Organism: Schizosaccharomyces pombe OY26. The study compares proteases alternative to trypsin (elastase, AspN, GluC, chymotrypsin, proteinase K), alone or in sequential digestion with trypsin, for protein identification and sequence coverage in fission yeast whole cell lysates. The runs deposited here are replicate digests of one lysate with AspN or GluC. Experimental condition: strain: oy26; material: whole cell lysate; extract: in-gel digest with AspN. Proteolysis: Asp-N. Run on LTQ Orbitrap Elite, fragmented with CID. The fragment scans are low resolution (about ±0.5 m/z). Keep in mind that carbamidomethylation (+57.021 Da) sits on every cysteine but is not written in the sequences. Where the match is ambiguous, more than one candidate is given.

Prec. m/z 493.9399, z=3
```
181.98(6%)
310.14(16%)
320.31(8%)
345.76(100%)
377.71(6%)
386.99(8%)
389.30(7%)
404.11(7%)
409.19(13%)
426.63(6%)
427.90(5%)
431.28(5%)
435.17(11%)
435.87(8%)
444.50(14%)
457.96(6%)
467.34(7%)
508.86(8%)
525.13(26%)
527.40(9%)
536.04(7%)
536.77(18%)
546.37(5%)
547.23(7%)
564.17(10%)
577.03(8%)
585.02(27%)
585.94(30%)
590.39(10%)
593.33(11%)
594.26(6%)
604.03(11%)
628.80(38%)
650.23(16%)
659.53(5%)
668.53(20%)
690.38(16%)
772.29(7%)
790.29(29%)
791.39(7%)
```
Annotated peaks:
mz,ion
181.98,y1
310.14,y2
409.19,y3
593.33,y5
690.38,y6
345.76,y6++
389.30,y7++
547.23,y10++
604.03,y11++
668.53,y12++
790.29,b8
444.50,b9++
536.77,b11++
585.94,b12++
650.23,b13++
772.29,b8-H2O
435.17,b9-H2O++
527.40,b11-H2O++
791.39,b8 isotope
Leading candidate: GSELKSTSPLAVKY 99%
PTMs: none | Chemical formula: C66H110N16O22 | Theoretical neutral mass: 1478.7981 Da | Precursor error: -0.1 ppm | Cleavages seen: 9 of 13 | From protein: Eukaryotic translation initiation factor 3 subunit E (int6, O94513) | Residues: 2-15 | Observed mass: 1478.798 Da